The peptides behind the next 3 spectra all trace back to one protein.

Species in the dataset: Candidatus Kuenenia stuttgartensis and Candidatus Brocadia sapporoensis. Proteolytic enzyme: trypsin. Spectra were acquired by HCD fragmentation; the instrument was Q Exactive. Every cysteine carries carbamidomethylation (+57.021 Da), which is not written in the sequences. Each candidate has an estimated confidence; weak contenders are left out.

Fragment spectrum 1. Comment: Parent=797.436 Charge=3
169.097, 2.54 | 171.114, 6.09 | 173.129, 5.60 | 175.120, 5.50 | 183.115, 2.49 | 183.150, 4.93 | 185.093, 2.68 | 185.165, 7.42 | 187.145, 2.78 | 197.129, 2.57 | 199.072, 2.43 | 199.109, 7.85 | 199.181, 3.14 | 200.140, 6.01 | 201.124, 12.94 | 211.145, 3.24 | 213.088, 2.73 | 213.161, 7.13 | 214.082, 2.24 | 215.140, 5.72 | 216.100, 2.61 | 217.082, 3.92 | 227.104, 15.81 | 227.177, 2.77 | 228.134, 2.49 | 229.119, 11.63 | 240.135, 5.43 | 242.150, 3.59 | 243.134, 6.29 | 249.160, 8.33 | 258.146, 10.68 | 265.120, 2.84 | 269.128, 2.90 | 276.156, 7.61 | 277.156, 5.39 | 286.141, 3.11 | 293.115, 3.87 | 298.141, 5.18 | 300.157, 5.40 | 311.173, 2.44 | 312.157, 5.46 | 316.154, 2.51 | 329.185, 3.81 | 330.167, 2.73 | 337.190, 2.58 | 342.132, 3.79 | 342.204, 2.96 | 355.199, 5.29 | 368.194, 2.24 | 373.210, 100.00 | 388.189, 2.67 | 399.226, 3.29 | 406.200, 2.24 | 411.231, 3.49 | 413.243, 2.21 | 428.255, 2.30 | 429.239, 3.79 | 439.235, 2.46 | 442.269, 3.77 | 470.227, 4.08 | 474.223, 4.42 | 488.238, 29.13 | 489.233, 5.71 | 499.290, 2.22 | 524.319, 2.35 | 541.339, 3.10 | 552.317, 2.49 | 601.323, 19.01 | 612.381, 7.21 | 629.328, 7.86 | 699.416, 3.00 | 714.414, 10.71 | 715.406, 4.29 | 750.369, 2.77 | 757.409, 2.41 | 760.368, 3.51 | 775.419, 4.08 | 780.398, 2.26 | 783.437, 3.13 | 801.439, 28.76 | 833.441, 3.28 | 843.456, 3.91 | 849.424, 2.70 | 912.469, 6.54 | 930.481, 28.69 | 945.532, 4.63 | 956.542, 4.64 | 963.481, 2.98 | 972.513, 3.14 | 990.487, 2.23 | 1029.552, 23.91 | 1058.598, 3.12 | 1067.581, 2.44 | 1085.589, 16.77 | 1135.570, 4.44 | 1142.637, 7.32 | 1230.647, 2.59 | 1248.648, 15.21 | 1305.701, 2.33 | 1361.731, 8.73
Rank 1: AKELGLSSGLEYLVESIIDPEK
P(correct): 0.99
Fragment ions: 171.114 [int. LG] | 173.129 [int. LS-CO] | 183.115 [b2-NH3+] | 185.093 [int. DP-CO] | 185.165 [int. LV-CO] | 199.072 [int. ES-H2O] | 199.109 [int. PE-CO] | 199.181 [int. II-CO] | 200.140 [b2+] | 201.124 [int. LS] | 213.088 [int. DP] | 213.161 [int. LV] | 215.140 [int. EL-CO] | 217.082 [int. ES] | 227.104 [int. PE] | 227.177 [int. II] | 229.119 [int. VE] | 243.134 [int. EL] | 249.160 [int. YL-CO] | 258.146 [y2-H2O+] | 265.120 [int. EY-CO] | 276.156 [y2+] | 277.156 [int. YL] | 293.115 [int. EY] | 298.141 [int. VES-H2O] | 300.157 [int. ELG] | 311.173 [b3-H2O+] | 312.157 [b3-NH3+] | 316.154 [int. VES] | 329.185 [b3+] | 330.167 [int. ESI] | 342.132 [int. DPE] | 342.204 [int. LVE] | 355.199 [y3-H2O+] | 373.210 [y3+] | 388.189 [int. LEY-H2O] | 406.200 [int. LEY] | 413.243 [int. ELGL] | 428.255 [int. KELG] | 429.239 [int. LVES] | 442.269 [b4+] | 470.227 [y4-H2O+] | 488.238 [y4+] | 499.290 [b5+] | 601.323 [y5+] | 612.381 [b6+] | 714.414 [y6+] | 783.437 [y7-H2O+] | 801.439 [y7+] | 843.456 [b9+] | 912.469 [y8-H2O+] | 930.481 [y8+] | 956.542 [b10+] | 1029.552 [y9+] | 1067.581 [b11-H2O+] | 1085.589 [b11+] | 1142.637 [y10+] | 1230.647 [b12-H2O+] | 1248.648 [b12+] | 1305.701 [y11+] | 1361.731 [b13+]

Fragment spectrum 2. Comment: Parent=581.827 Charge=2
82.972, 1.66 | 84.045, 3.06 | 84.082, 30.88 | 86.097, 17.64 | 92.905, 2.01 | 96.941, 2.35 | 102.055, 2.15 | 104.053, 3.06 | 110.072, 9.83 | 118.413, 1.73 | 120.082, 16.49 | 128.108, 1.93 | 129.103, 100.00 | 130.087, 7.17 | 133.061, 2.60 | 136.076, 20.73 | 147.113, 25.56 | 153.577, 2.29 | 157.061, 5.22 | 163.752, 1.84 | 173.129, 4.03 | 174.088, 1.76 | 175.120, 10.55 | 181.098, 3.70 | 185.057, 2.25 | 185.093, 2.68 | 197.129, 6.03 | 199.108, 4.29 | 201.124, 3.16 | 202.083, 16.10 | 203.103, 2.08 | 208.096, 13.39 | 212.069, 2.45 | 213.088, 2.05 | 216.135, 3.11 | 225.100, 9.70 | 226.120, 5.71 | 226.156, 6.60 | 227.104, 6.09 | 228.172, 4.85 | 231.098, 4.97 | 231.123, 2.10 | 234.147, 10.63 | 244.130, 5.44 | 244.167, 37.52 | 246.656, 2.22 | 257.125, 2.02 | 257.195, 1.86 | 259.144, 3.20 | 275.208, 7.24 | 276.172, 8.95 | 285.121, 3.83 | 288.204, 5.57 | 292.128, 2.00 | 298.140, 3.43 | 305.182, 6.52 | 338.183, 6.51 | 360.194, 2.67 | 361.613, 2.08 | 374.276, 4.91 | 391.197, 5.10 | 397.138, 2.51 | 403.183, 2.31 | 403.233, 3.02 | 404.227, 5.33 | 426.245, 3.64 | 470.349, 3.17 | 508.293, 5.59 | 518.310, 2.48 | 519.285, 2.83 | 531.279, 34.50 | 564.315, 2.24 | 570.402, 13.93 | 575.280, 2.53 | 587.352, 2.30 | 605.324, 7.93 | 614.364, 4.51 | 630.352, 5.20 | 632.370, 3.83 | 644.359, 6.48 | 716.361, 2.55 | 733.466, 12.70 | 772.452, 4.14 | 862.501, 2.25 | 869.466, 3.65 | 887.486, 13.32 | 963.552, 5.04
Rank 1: FKDKIPEASK
P(correct): 0.99
Fragment ions: 84.045 [imm(E-H2O)] | 84.082 [imm(K-NH3)] | 86.097 [imm(L/I)] | 102.055 [imm(E)] | 120.082 [imm(F)] | 129.103 [y1-H2O+] | 130.087 [y1-NH3+] | 147.113 [y1+] | 216.135 [y2-H2O+] | 234.147 [y2+] | 259.144 [b2-NH3+] | 276.172 [b2+] | 298.140 [int. PEA] | 305.182 [y3+] | 391.197 [b3+] | 508.293 [y9++] | 519.285 [b4+] | 531.279 [y5+] | 614.364 [b5-H2O+] | 632.370 [b5+] | 644.359 [y6+] | 772.452 [y7+] | 869.466 [y8-H2O+] | 887.486 [y8+]
Probable second peptide in the scan: SNTEYPVVKK (2+, m/z 582.82): 202.083 [b2+] | 275.208 [y2+] | 374.276 [y3+] | 570.402 [y5+] | 733.466 [y6+] | 862.501 [y7+] | 963.552 [y8+]

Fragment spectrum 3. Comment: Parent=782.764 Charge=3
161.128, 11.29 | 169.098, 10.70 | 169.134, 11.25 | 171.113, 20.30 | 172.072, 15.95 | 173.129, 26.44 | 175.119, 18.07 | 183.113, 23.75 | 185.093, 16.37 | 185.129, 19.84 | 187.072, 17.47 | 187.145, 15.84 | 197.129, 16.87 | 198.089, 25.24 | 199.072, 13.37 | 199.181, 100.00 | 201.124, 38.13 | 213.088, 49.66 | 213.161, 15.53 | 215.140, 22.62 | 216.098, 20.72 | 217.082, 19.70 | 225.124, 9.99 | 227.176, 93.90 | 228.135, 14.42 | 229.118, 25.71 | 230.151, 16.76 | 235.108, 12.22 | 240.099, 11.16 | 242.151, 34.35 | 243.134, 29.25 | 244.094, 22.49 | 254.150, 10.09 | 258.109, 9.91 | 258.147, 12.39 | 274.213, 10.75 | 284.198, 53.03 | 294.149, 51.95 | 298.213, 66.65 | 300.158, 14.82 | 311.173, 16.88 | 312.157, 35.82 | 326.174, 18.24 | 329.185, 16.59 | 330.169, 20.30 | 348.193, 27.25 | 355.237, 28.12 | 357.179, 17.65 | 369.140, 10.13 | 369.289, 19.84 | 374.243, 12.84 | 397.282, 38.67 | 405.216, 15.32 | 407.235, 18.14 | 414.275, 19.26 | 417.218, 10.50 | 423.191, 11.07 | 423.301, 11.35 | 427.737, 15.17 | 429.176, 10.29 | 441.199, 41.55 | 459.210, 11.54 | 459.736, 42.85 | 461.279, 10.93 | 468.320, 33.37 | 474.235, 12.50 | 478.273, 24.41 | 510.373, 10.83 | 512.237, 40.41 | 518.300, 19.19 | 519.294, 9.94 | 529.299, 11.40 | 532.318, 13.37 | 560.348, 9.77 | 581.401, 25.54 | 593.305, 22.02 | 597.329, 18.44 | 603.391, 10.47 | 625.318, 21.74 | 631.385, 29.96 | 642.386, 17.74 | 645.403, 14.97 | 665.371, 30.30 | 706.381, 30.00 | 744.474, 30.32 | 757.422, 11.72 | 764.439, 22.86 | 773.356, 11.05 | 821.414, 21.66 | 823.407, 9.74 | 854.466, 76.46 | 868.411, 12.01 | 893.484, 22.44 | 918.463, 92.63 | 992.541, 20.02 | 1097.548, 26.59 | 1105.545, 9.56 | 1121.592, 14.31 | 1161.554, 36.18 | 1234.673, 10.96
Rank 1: ILAVLAYLQSLGGEPDLDAIM[Oxidation]K
P(correct): 0.99
Fragment ions: 199.181 [a2+] | 227.176 [b2+] | 228.135 [int. LGG] | 230.151 [y2-CH4SO+] | 244.094 [int. GGE] | 258.147 [int. SLG] | 284.198 [int. LAV] | 294.149 [y2+] | 298.213 [b3+] | 300.158 [int. LDA] | 311.173 [int. LQS-H2O] | 326.174 [int. PDL] | 329.185 [int. LQS] | 348.193 [int. LAY] | 355.237 [int. AVLA] | 357.179 [int. LGGE] | 369.289 [a4+] | 397.282 [b4+] | 405.216 [int. YLQ] | 407.235 [y3+] | 414.275 [y4-CH4SO+] | 427.737 [y8-CH4SO++] | 441.199 [int. PDLD] | 459.736 [y8++] | 461.279 [int. LAYL] | 478.273 [y4+] | 510.373 [b5+] | 512.237 [int. PDLDA] | 529.299 [y5-CH4SO+] | 581.401 [b6+] | 593.305 [y5+] | 642.386 [y6-CH4SO+] | 706.381 [y6+] | 744.474 [b7+] | 821.414 [y7+] | 854.466 [y8-CH4SO+] | 918.463 [y8+] | 1097.548 [y11-CH4SO+] | 1161.554 [y11+]

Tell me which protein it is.
Hypothetical (Diheme) protein (KsCSTR_07890, Q1PZE6, Kuenenia stuttgartiensis).

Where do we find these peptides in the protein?
AKELGLSSGLEYLVESIIDPEK (85-106), ILAVLAYLQSLGGEPDLDAIMK (131-152), FKDKIPEASK (153-162).

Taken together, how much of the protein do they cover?
Out of 316 residues, 54; that is 17%.